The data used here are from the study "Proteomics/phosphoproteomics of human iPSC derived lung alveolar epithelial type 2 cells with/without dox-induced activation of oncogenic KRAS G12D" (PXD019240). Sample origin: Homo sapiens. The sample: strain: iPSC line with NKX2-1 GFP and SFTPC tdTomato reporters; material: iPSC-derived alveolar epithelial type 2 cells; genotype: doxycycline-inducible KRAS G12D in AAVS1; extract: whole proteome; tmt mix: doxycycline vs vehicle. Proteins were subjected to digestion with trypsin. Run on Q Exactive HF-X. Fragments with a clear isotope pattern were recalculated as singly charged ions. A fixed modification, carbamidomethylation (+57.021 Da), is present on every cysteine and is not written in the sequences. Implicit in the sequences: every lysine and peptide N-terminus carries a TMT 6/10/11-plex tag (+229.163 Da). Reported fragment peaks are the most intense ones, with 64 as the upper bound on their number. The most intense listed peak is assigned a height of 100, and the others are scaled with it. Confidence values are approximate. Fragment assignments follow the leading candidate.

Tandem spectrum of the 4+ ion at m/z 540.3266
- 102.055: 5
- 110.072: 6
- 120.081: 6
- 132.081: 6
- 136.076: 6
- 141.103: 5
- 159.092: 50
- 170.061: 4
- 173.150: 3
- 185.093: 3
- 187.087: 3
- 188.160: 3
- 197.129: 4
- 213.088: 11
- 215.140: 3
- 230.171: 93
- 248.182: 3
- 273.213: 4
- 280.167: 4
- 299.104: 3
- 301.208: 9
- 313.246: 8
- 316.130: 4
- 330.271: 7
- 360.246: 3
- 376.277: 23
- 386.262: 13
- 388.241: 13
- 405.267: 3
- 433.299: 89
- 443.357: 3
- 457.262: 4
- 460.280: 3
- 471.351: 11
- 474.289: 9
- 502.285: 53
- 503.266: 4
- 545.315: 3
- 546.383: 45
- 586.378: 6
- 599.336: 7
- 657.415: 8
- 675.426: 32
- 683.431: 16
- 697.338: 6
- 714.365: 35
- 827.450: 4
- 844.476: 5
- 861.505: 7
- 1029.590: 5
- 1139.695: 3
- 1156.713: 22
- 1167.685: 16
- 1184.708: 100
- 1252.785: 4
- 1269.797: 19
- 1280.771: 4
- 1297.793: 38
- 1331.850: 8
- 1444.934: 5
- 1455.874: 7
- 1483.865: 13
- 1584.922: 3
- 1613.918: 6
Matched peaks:
imm. E 102.055
imm. W 159.092
int PD-CO 185.093
int PD 213.088
intact tag 230.171
a1 273.213
b1 301.208
int WE 316.130
a2 360.246
y1 376.277
b2 388.241
y2 433.299
int LK-CO 443.357
int LK 471.351
a3 474.289
b3 502.285
y3 546.383
int DLK 586.378
b4 599.336
y4-H2O 657.415
y4 675.426
int PDLK 683.431
b5-NH3 697.338
b5 714.365
b6 827.450
y5-NH3 844.476
y5 861.505
a7 1156.713
b7-NH3 1167.685
b7 1184.708
a8 1269.797
b8-NH3 1280.771
b8 1297.793
y7 1331.850
y8 1444.934
a9 1455.874
b9 1483.865
Possible peptides:
1. ASNPDLKLWEIGK (confidence 0.99)
Mods: only the fixed ones
Calculated mass: 2157.2766 Da
Intensity explained: 86%
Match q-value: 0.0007
Protein: SWI/SNF-related matrix-associated actin-dependent regulator of chromatin subfamily E member 1 (SMARCE1, Q969G3)
Species: Homo sapiens
Order taken from the database: none